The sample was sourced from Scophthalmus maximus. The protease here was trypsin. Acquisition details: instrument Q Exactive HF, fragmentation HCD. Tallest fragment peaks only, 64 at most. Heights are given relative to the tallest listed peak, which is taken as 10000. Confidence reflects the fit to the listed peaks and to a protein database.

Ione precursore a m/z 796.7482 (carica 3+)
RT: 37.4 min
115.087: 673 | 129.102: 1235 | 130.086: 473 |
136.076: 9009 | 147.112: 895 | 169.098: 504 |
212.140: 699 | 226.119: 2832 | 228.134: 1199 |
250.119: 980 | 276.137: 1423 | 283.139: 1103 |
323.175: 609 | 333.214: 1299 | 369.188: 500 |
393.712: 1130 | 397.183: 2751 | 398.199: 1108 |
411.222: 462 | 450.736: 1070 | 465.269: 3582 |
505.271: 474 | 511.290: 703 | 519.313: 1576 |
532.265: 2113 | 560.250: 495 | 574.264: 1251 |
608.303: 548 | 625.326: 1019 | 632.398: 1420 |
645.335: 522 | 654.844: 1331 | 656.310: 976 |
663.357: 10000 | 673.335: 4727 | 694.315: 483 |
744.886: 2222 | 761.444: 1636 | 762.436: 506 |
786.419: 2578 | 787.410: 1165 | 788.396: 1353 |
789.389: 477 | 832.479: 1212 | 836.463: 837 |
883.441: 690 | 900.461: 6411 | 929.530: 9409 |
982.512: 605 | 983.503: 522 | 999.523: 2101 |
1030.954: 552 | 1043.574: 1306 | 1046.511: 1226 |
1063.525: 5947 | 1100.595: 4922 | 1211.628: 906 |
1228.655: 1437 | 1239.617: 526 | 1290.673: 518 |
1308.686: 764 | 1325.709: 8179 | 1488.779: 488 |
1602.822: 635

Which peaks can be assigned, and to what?
147.112 y1 +K | 333.214 y3 +SV | 519.313 y5 +SV | 632.398 y6 +L | 761.444 y7 +E | 832.479 y8 +A | 929.530 y9 +P | 465.269 y9++ | 1043.574 y10 +N | 1100.595 y11 +G | 1228.655 y12 +Q | 1325.709 y13 +P | 663.357 y13++ | 1488.779 y14 +Y | 744.886 y14++ | 1602.822 y15 +N | 276.137 b2 +KM(ox) | 574.264 b5 +PSN | 673.335 b6 +V | 786.419 b7 +I | 393.712 b7++ | 900.461 b8 +N | 450.736 b8++ | 1063.525 b9 +Y | 532.265 b9++ | 129.102 y1-H2O | 130.086 y1-NH3 | 1211.628 y12-NH3 | 1308.686 y13-NH3 | 654.844 y13-NH3++ | 999.523 y19-H2O++ | 212.140 b2-CH4SO | 656.310 b6-NH3 | 836.463 b8-CH4SO | 883.441 b8-NH3 | 645.335 a6 | 169.098 internal PA | 226.119 internal PQ | 228.134 internal IN | 283.139 internal PQG | 397.183 internal PQGN | 411.222 internal PAEL | 511.290 internal PSNVI | 625.326 internal PSNVIN | 136.076 imm Y

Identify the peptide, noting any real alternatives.
KM(ox)PSNVINYPQGNPAELSVSVK
Confidence in the match: confident, 99%